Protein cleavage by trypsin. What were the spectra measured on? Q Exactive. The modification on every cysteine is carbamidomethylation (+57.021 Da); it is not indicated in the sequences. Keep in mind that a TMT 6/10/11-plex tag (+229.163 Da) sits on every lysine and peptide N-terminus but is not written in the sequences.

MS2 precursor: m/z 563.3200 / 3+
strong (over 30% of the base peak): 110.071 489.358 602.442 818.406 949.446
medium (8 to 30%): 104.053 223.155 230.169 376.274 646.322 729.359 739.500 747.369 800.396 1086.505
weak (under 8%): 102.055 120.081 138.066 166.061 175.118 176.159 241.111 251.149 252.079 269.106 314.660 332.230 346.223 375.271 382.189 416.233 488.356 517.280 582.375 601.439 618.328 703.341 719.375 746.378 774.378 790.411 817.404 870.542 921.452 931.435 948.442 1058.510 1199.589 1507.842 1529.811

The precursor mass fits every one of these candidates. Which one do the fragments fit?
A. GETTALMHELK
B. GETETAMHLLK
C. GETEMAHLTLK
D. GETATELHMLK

Answer: B

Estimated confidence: 0.99
Fragment assignments:
110.071 → imm. H
489.358 → y2+
818.406 → b6+
602.442 → y3+
949.446 → b7+
376.274 → y1+
739.500 → y4+
747.369 → b5+
104.053 → imm. M
729.359 → b5-H2O+
230.169 → whole tag
646.322 → b4+
800.396 → b6-H2O+
223.155 → int(HL-CO)
1086.505 → b8+
251.149 → int(HL)
790.411 → a6+
269.106 → int(MH)
921.452 → a7+
517.280 → b3+
1058.510 → a8+
416.233 → b2+
719.375 → a5+
618.328 → a4+
241.111 → int(MH-CO)
102.055 → imm. E
870.542 → y5+
1199.589 → b9+
382.189 → int(MHL)
931.435 → b7-H2O+